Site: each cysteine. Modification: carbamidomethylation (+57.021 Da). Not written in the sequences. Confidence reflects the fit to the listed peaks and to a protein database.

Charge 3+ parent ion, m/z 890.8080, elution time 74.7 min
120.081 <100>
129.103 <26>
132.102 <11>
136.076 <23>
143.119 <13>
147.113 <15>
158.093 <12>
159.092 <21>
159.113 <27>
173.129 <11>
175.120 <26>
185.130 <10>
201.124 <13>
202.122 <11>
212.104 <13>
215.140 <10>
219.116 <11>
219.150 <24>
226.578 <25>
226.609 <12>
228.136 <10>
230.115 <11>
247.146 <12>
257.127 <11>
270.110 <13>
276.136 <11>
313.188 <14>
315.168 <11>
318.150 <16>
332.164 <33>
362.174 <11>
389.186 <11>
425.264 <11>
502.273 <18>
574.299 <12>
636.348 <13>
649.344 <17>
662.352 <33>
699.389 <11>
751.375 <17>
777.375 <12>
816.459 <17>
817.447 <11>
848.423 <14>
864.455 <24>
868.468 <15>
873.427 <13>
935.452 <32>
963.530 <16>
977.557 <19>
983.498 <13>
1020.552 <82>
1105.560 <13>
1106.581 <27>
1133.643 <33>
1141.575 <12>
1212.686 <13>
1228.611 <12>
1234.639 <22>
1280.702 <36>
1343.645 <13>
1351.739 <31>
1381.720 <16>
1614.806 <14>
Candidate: VFQQALQGAIGTLN(deam)SCLSNELHLR, probability 85%
Modifications: deamidation on N14
Molecular formula: C115H188N34O37S
Calculated monoisotopic mass: 2669.3595 Da
Matched intensity: 29%
Protein: ATP synthase subunit b, chloroplastic (atpF, P56759)
Residues: 144-167
Neutral mass: 2669.402 Da
Residues the ladder does not order: V1-F2, Q3-A5, L6-A9, G11-L13, C16-L17, S18-L21, H22-L23
Marked peaks:
120.081,imm F
175.120,y(1)
219.150,a(2)
864.455,y(15)++
963.530,y(8)-H2O
868.468,y(7)
1614.806,y(14)
313.188,int(QAL)
1343.645,y(11)
983.498,y(18)-H2O++
158.093,y(1)-NH3
1141.575,y(9)
247.146,b(2)
1228.611,y(10)
574.299,b(5)
425.264,y(3)
257.127,int(QGA)
315.168,int(LSN)

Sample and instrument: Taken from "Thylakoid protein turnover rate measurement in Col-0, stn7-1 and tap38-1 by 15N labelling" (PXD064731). Species of origin: Arabidopsis thaliana. Digestion protease: trypsin. Acquired on Orbitrap Exploris 240 with HCD.